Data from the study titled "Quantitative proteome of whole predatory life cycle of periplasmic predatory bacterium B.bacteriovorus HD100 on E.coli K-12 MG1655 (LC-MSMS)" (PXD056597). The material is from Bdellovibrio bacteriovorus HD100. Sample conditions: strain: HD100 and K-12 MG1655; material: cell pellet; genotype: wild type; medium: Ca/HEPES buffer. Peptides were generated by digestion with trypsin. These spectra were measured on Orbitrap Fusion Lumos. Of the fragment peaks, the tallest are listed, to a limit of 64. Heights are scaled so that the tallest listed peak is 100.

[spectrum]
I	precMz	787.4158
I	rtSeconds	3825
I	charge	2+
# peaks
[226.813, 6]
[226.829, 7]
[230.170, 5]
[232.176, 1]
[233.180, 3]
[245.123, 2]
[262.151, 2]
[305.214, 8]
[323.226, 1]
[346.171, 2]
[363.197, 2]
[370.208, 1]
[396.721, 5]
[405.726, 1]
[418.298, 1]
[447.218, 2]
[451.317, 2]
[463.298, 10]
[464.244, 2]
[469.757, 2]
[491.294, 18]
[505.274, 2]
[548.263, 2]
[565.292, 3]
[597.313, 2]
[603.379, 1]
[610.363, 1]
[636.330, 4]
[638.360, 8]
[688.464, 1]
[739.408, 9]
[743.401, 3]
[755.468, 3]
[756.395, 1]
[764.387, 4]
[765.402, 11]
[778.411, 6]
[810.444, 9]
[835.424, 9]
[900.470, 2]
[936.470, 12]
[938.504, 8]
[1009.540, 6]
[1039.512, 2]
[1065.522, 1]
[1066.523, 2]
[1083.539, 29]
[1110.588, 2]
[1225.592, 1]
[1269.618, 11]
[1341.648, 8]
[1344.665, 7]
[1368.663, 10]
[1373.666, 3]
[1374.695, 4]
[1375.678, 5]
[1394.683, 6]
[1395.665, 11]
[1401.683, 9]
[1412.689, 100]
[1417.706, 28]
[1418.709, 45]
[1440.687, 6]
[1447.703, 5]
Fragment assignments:
- y(2) +SR, 262.151
- y(3) +T, 363.197
- y(4) +T, 464.244
- y(5) +T, 565.292
- y(6) +A, 636.330
- y(7) +Q, 764.387
- y(8) +A, 835.424
- y(9) +T, 936.470
- y(10) +F, 1083.539
- b(1) +[TMTpro]-W, 491.294
- b(2) +F, 638.360
- b(3) +T, 739.408
- b(4) +A, 810.444
- b(5) +Q, 938.504
- b(6) +A, 1009.540
- b(7) +T, 1110.588
- y(2)-NH3, 245.123
- y(3)-NH3, 346.171
- y(4)-NH3, 447.218
- y(5)-NH3, 548.263
- y(10)-H2O, 1065.522
- y(10)-NH3, 1066.523
- a(1), 463.298
- a(2), 610.363
- p-H2O^2+, 778.411
- whole tag, 305.214
ID: [TMTpro]-WFTAQATTTSR (confidence 99%)
Calculated monoisotopic mass: 1572.8221 Da | Precursor mass error: -3.2 ppm | Protein's organism: Bdellovibrio bacteriovorus